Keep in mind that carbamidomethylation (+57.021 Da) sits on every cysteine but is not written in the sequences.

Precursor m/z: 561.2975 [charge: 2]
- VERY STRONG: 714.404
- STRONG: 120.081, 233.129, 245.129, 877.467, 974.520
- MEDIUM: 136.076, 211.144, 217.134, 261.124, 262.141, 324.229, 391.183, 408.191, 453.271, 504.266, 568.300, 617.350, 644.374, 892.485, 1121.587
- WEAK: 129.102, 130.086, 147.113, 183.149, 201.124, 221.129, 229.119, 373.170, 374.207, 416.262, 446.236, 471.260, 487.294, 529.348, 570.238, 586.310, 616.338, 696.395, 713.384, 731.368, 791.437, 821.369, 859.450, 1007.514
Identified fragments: 147.113 = y1 +K, 262.141 = y2 +D, 391.183 = y3 +E, 504.266 = y4 +I, 617.350 = y5 +I, 714.404 = y6 +P, 877.467 = y7 +Y, 974.520 = y8 +P, 245.129 = b2 +FP, 408.191 = b3 +Y, 129.102 = y1-H2O, 130.086 = y1-NH3, 373.170 = y3-H2O, 696.395 = y6-H2O, 859.450 = y7-H2O, 217.134 = a2, 1121.587 = parent, 183.149 = internal-PI-CO, 211.144 = internal-PI, 233.129 = internal-PY-CO, 261.124 = internal-PY, 324.229 = internal-PII, 374.207 = internal-YPI, 453.271 = internal-PIIE, 471.260 = internal-PYPI, 487.294 = internal-YPII, 568.300 = internal-PIIED, 713.384 = internal-PYPIIE, 120.081 = imm(F), 136.076 = imm(Y)
Assignment: FPYPIIEDK (99%)
Formula: C55H80N10O15; Monoisotopic mass: 1120.5805 Da; Mass error: -0.0 ppm; Matched intensity: 91%; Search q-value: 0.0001; Precursor neutral mass: 1120.580 Da

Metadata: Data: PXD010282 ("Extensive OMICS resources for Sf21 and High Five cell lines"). The study covers Spodoptera frugiperda and Trichoplusia ni. The sample: strain: High Five; material: cells; extract: tryptic peptides, high pH reversed-phase prefractionated; method: MaxQuant Andromeda peak list, HCD FTMS. The digesting enzyme was trypsin. These are deconvoluted peaks, so an ion of higher charge, the precursor included, can appear at its 1+ m/z.